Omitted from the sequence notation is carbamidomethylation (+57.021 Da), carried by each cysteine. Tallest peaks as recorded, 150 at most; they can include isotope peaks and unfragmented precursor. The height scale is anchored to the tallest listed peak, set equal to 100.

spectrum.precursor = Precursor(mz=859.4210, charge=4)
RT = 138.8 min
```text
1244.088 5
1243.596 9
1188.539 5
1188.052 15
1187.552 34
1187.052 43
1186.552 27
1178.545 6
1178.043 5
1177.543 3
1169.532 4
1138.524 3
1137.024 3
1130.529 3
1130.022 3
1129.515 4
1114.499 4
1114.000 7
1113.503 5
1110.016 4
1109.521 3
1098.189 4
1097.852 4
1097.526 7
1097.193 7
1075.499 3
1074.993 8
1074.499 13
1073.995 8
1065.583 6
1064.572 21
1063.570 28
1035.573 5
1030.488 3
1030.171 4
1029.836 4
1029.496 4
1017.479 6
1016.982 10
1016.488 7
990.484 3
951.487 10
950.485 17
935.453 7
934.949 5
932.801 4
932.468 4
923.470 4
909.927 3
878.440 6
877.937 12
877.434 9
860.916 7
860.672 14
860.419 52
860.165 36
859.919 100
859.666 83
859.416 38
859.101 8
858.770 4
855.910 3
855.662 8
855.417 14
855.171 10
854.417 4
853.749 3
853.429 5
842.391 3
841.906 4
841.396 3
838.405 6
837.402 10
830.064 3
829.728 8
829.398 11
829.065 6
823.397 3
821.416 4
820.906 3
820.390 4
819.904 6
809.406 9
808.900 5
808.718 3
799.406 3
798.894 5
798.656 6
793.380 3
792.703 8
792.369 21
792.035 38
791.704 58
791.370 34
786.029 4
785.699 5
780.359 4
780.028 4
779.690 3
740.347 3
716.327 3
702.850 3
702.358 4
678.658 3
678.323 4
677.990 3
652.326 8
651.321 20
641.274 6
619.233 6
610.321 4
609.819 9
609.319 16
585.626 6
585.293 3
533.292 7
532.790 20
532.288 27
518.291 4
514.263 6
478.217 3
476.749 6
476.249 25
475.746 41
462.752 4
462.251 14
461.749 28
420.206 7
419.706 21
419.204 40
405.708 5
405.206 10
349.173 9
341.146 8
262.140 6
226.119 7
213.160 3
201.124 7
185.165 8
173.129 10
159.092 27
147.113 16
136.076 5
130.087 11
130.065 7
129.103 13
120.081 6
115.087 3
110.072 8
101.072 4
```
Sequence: DEIRHWILPQDYDHAQAEARHLVYESDK
Posterior probability: 0.99
Modified residues: none
Chemical formula: C152H224N44O48
Calculated mass: 3433.6440 Da
Share of listed intensity explained: 79%
Protein match: Reticulocalbin-1 (RCN1, Q15293)
Position in protein: 267-294
Taxon: Homo sapiens
Measured neutral mass: 3433.655 Da
Residues the ladder does not order: D1-R4, P9-Q10, A15-E18, A19-R20
Assigned peaks: Q immonium = 101.072 | H immonium = 110.072 | y1-H2O = 129.103 | y1-NH3 = 130.087 | Y immonium = 136.076 | y1 = 147.113 | W immonium = 159.092 | int LV-CO = 185.165 | int LV = 213.160 | int PQ = 226.119 | y2 = 262.140 | int PQD = 341.146 | y3 = 349.173 | b6²⁺ = 419.204 | b6²⁺ iso1 = 419.706 | b6²⁺ iso2 = 420.206 | b7²⁺ = 475.746 | b7²⁺ iso1 = 476.249 | b7²⁺ iso2 = 476.749 | y4 = 478.217 | b4 = 514.263 | b8²⁺ = 532.288 | b8²⁺ iso1 = 532.790 | b8²⁺ iso2 = 533.292 | y15³⁺ = 585.293 | y15³⁺ iso1 = 585.626 | y10²⁺ = 609.319 | y10²⁺ iso1 = 609.819 | y10²⁺ iso2 = 610.321 | int PQDYD = 619.233 | y5 = 641.274 | b5 = 651.321 | b5 iso1 = 652.326 | y17³⁺ = 677.990 | y17³⁺ iso1 = 678.323 | y17³⁺ iso2 = 678.658 | b11²⁺ = 702.358 | y18³⁺ = 716.327 | y6 = 740.347 | y20³⁺ = 791.370 | y20³⁺ iso1 = 791.704 | y20³⁺ iso2 = 792.035 | y20³⁺ iso3 = 792.369 | y14²⁺ = 808.900 | a6 = 809.406 | y21³⁺ = 829.065 | y21³⁺ iso1 = 829.398 | y21³⁺ iso2 = 829.728 | y21³⁺ iso3 = 830.064 | b6 = 837.402 | b6 iso1 = 838.405 | b13²⁺ = 841.396 | y7 = 853.429 | parent-NH3⁴⁺ = 855.171 | parent-NH3⁴⁺ iso1 = 855.417 | parent-NH3⁴⁺ iso2 = 855.662 | parent-NH3⁴⁺ iso3 = 855.910 | parent⁴⁺ = 859.416 | parent⁴⁺ iso1 = 859.666 | parent⁴⁺ iso2 = 859.919 | parent⁴⁺ iso3 = 860.165 | y15²⁺ = 877.434 | y15²⁺ iso1 = 877.937 | y15²⁺ iso2 = 878.440 | b14²⁺ = 909.927 | b7-H2O = 932.468 | y16²⁺ = 934.949 | y16²⁺ iso1 = 935.453 | b7 = 950.485 | b7 iso1 = 951.487 | y8 = 990.484 | y17²⁺ = 1016.488 | y17²⁺ iso1 = 1016.982 | y17²⁺ iso2 = 1017.479 | b25³⁺ = 1029.496 | b25³⁺ iso1 = 1029.836 | b25³⁺ iso2 = 1030.171 | a8 = 1035.573 | b8 = 1063.570 | b8 iso1 = 1064.572 | b8 iso2 = 1065.583 | y18²⁺ = 1073.995 | y18²⁺ iso1 = 1074.499 | y18²⁺ iso2 = 1074.993 | y18²⁺ iso3 = 1075.499 | b18²⁺ = 1109.521 | b18²⁺ iso1 = 1110.016 | y19-NH3²⁺ = 1129.515 | y19-NH3²⁺ iso1 = 1130.022 | y19-NH3²⁺ iso2 = 1130.529 | y20-H2O²⁺ = 1177.543 | y20-NH3²⁺ = 1178.043 | y20-NH3²⁺ iso1 = 1178.545 | y20²⁺ = 1186.552 | y20²⁺ iso1 = 1187.052 | y20²⁺ iso2 = 1187.552 | y20²⁺ iso3 = 1188.052

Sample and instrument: The sample under study is from Homo sapiens. Proteins were digested with trypsin. Fragmentation was carried out by HCD.